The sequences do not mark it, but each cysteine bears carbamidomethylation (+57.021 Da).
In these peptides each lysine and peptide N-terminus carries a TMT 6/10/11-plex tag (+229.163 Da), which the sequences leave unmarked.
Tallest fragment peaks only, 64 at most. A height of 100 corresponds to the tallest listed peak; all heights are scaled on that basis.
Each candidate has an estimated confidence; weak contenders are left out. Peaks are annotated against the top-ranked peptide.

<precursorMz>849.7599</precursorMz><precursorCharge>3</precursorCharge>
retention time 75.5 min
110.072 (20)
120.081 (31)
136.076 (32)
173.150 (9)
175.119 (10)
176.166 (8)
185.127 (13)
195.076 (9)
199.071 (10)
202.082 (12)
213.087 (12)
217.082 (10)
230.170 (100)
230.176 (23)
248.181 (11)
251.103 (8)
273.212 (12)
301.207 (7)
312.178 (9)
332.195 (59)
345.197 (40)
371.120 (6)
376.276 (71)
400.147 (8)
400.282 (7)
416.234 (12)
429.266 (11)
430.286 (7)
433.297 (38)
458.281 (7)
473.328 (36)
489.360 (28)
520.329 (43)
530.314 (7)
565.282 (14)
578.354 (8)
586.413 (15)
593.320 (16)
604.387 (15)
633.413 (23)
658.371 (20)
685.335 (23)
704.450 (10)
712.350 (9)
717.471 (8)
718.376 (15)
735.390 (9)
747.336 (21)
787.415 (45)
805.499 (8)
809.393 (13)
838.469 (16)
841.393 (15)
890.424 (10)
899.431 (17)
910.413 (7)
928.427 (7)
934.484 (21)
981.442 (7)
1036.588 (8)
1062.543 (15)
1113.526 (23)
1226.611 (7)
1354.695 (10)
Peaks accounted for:
  376.276 y1
  433.297 y2
  520.329 y3
  633.413 y4
  704.450 y5
  805.499 y6
  301.207 b1
  429.266 b2
  530.314 b3
  658.371 b4
  787.415 b5
  934.484 b6
  1062.543 b7
  273.212 a1
  120.081 imm. F
  136.076 imm. Y
  230.170 whole tag
Match: AQTQEFQGSEDYETALSGK (prob. 99%)
Modifications: only the fixed ones; Precursor error: +1.4 ppm; Matched intensity: 43%; Taxon: Homo sapiens; Neutral mass: 2546.258 Da; Order not fixed by the main ion series: G8-E13

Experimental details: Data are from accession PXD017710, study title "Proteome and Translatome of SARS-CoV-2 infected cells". The sample comes from Homo sapiens. Protease for the digest: trypsin. Fragment spectra were generated by HCD and measured on Q Exactive HF.